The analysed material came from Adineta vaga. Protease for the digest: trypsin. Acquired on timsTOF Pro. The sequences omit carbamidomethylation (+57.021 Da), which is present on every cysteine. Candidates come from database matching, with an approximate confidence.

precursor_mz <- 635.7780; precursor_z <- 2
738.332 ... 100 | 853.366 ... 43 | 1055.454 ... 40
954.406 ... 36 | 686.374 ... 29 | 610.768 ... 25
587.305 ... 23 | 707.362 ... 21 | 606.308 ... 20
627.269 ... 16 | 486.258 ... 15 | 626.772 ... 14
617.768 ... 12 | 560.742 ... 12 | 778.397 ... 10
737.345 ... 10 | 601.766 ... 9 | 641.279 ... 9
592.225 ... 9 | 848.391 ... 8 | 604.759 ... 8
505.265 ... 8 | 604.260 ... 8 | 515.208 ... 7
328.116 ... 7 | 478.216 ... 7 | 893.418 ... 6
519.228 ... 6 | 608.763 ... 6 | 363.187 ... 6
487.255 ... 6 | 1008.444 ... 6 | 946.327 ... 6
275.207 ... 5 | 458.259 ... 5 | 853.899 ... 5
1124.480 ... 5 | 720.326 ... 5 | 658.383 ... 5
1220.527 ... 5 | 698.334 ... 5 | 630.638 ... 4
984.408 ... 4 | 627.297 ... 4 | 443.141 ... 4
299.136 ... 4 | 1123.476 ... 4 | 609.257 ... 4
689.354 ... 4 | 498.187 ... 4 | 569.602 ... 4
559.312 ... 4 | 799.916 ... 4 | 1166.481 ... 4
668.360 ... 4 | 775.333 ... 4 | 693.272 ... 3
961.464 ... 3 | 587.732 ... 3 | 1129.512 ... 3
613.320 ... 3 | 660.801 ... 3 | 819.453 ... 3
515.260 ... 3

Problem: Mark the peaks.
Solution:
299.136  b3-H2O
363.187  y3
478.216  y4
515.208  b5-H2O
519.228  y9-H2O++
592.225  int PYDTD
626.772  precursor-H2O++
627.269  precursor-NH3++
641.279  y5
720.326  y6-H2O
738.332  y6
775.333  b7-H2O
853.366  y7
954.406  y8
1055.454  y9

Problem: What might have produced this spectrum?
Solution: NTTTDPYDTDK
ID confidence: 99%
Likely co-fragmented peptide: TVKEEVPDDDATTDDKK (3+), giving y2 275.207, b4 458.259, y4 505.265, b5 587.305, y5 606.308, b6 686.374, y6 707.362, y7 778.397, y8 893.418, y9 1008.444, y10 1123.476, y11 1220.527